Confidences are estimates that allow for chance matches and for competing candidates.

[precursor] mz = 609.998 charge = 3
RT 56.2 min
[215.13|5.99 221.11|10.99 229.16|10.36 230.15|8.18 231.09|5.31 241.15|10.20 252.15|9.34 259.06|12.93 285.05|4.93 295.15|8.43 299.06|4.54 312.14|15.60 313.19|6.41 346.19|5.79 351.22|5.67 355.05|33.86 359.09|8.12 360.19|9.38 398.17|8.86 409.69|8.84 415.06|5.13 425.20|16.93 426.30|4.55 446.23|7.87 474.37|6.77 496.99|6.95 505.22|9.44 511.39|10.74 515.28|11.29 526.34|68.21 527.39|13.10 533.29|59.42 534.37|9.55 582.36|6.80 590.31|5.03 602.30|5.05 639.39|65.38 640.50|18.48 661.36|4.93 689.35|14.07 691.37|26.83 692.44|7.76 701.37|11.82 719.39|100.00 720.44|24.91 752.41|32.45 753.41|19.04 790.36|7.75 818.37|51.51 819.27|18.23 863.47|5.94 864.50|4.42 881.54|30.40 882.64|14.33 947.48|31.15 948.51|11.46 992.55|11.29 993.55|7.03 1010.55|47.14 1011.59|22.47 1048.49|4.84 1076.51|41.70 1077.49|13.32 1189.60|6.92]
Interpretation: [TMT6plex]-ESSWVEELLTLHR [secure, 99%]
PTMs: a TMT 6/10/11-plex tag on the N-terminus
Elemental formula: C79[13C]4H131N20[15N]O25
Calculated monoisotopic mass: 1826.9730 Da
Cleavages seen: 11 of 12
From protein: Ectonucleotide pyrophosphatase/phosphodiesterase family member 1 (Enpp1, P06802)
Protein positions: 855-867
Observed mass: 1826.972 Da
Explained peaks:
y2-NH3	295.15
y2	312.14
b1	359.09
b4^2	360.19
b5^2	409.69
y3	425.20
y3+i	426.30
b2	446.23
b6^2	474.37
a3	505.22
b3-H2O	515.28
y4	526.34
y4+i	527.39
b3	533.29
b3+i	534.37
y5	639.39
y5+i	640.50
a4	691.37
b4-H2O	701.37
b4	719.39
b4+i	720.44
y6	752.41
y6+i	753.41
b5	818.37
b5+i	819.27
y7-H2O	863.47
y7	881.54
y7+i	882.64
b6	947.48
b6+i	948.51
y8-H2O	992.55
y8	1010.55
y8+i	1011.59
b7	1076.51
b7+i	1077.49
b8	1189.60

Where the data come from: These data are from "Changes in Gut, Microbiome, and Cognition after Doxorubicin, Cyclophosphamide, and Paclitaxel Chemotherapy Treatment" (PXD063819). The sample was obtained from Mus musculus. Protein digestion was performed with trypsin. MS used: Orbitrap Eclipse. Fragment tolerance: 0.5 m/z.